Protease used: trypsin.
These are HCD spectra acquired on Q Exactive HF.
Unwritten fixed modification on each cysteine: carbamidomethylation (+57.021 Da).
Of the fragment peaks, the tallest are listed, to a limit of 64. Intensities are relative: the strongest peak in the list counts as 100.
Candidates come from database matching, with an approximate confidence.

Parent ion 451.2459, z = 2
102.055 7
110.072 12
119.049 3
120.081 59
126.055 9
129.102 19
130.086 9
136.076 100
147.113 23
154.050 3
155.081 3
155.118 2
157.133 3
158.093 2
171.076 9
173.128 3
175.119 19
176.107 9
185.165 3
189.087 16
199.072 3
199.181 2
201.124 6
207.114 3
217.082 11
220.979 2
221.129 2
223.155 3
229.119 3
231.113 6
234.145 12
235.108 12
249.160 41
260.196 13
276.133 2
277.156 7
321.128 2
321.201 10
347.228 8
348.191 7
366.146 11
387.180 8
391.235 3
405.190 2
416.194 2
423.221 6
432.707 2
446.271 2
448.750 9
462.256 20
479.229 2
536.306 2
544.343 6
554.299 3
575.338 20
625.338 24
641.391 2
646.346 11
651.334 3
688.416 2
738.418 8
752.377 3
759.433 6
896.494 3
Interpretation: YLAYMLK, 99%
Modified residues: none
Error: -0.7 ppm
Bond coverage: 6 of 6
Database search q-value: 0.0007
Precursor neutral mass: 900.477 Da
Peak annotations: 129.102 -> y1-H2O+ | 130.086 -> y1-NH3+ | 136.076 -> imm Y | 147.113 -> y1+ | 249.160 -> a2+ | 260.196 -> y2+ | 277.156 -> b2+ | 348.191 -> b3+ | 366.146 -> internal AYM | 391.235 -> y3+ | 479.229 -> internal LAYM | 554.299 -> y4+ | 625.338 -> y5+ | 738.418 -> y6+